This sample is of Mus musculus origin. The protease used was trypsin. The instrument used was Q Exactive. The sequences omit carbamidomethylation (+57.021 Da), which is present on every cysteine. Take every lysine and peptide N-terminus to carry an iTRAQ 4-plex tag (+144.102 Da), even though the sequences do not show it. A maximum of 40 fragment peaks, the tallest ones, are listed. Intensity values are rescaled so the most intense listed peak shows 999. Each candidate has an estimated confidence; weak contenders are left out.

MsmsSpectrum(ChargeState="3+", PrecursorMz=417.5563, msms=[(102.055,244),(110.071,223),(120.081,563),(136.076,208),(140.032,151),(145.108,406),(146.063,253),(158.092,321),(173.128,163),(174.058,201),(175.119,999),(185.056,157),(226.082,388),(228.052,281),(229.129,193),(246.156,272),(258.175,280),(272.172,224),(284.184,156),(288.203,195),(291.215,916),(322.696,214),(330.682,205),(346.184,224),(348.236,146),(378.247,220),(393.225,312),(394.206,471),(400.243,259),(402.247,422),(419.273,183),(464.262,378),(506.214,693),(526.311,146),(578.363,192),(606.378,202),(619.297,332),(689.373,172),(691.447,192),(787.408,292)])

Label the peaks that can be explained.
- y1, 175.119
- imm(F), 120.081
- b5 2+, 394.206
- whole tag, 145.108
- y4, 464.262
- y1-NH3, 158.092
- y3, 393.225
- b5, 787.408
- y2, 246.156
- imm(E), 102.055
- b3 2+, 272.172
- y2-NH3, 229.129
- b3-NH3, 526.311

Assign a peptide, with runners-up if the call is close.
#1 RLEEDAFAR: secure

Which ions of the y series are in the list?
y1, y2, y3 and y4.

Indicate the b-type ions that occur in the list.
b3 and b5.

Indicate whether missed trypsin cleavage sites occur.
1: after R1.

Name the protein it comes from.
Sperm flagellar protein 2 (Spef2, Q8C9J3), residues 239 to 247.